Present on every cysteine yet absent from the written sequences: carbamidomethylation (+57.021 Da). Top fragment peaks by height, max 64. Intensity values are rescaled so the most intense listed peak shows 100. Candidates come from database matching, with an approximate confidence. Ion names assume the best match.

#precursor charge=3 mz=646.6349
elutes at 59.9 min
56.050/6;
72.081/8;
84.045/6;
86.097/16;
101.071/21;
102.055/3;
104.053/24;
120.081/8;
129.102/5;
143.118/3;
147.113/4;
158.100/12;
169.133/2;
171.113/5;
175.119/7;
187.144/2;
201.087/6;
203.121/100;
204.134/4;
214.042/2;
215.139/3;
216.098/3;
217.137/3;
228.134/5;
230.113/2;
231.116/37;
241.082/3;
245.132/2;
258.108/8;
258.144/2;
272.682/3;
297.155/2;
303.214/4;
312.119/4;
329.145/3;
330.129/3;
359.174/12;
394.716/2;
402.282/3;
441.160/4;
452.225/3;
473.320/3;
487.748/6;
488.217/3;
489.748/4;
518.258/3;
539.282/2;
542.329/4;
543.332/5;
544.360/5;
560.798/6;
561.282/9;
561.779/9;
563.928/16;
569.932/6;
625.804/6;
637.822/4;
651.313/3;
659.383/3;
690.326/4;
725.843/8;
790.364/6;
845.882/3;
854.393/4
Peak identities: 175.119 -> y1 | 303.214 -> y2 | 402.282 -> y3 | 473.320 -> y4 | 544.360 -> y5 | 272.682 -> y5(2+) | 659.383 -> y6 | 394.716 -> y7(2+) | 452.225 -> y8(2+) | 487.748 -> y9(2+) | 561.282 -> y10(2+) | 625.804 -> y11(2+) | 690.326 -> y12(2+) | 725.843 -> y13(2+) | 790.364 -> y14(2+) | 854.393 -> y15(2+) | 569.932 -> y15(3+) | 231.116 -> b2 | 359.174 -> b3 | 488.217 -> b4 | 845.882 -> y15-17(2+) | 203.121 -> a2 | 143.118 -> internal AV-28 | 171.113 -> internal AV | 201.087 -> internal EA | 228.134 -> internal VQ | 230.113 -> internal QE-28 | 258.108 -> internal QE | 312.119 -> internal EAE-18 | 329.145 -> internal QEA | 330.129 -> internal EAE | 72.081 -> imm(V) | 84.045 -> imm(E-18) | 101.071 -> imm(Q) | 102.055 -> imm(E) | 104.053 -> imm(M) | 120.081 -> imm(F) | 561.779 -> y10(2+) iso1
Possible peptides:
#1 MVQEAEEFADEDAAVKR 99%
Modified residues: none
Elemental formula: C81H128N22O31S
Precursor error: -0.4 ppm
Share of listed intensity explained: 74%
Bond coverage: 15 of 16
Taxon: Cryptococcus neoformans
Observed mass: 1936.883 Da

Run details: Origin (species): Cryptococcus neoformans VNI. Cells were broken by bead beating in lysis buffer and the cytoplasmic extract was cleaned on a concentrator gel. Proteins were reduced, alkylated and digested in-gel with trypsin. Label-free nanoLC-MS/MS was run on an EASY-nLC1000 with a Q Exactive HF. Recorded for this sample: strain: clinical isolate 2807 (VNI); material: cytoplasmic protein extract of yeast cells; medium: minimal medium. The enzyme used for digestion was trypsin. Acquisition instrument: Q Exactive HF.